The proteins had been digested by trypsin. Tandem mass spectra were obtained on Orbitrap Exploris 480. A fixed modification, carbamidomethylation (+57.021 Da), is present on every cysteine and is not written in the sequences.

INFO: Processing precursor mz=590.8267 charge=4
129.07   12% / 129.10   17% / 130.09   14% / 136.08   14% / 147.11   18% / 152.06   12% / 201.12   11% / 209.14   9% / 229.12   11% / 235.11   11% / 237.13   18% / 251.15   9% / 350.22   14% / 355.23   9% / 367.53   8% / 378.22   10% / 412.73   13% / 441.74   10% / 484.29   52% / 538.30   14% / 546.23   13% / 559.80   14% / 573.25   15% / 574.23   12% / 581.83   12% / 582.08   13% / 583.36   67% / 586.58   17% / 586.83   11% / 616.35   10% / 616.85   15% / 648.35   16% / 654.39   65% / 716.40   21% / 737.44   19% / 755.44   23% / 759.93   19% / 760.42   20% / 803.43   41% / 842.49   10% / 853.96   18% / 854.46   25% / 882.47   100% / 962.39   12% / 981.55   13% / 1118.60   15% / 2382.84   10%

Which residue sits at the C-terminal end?
Lysine, written K.

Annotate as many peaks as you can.
y1-H2O = 129.10 | y1-NH3 = 130.09 | y1 = 147.11 | int. SL = 201.12 | int. HV-CO = 209.14 | int. HV = 237.13 | int. LH = 251.15 | int. LHV = 350.22 | b7²⁺ = 378.22 | b8-H2O²⁺ = 412.73 | y8²⁺ = 441.74 | b4 = 484.29 | y10²⁺ = 559.80 | b5 = 583.36 | p-NH3⁴⁺ = 586.58 | p-NH3⁴⁺ iso1 = 586.83 | y11²⁺ = 616.35 | y11²⁺ iso1 = 616.85 | y6 = 648.35 | b6 = 654.39 | y13²⁺ = 716.40 | b7-H2O = 737.44 | b7 = 755.44 | y14²⁺ = 759.93 | y15²⁺ = 803.43 | y16²⁺ = 853.96 | y16²⁺ iso1 = 854.46 | y8 = 882.47 | y9 = 981.55 | y10 = 1118.60

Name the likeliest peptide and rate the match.
DRVIVATSSSLLHVPHTLASEK
Estimated probability: 99%

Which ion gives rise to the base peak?
The ion y8 accounts for m/z 882.47: the last 8 residues (PHTLASEK), charge 1+.

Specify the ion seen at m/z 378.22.
Identity of m/z 378.22: b7²⁺ - the first 7 residues (DRVIVAT), charge 2+.

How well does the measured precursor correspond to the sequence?
m/z calculated: 590.8288. Resulting error: -3.5 ppm.

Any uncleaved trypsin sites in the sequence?
1 altogether: after R2.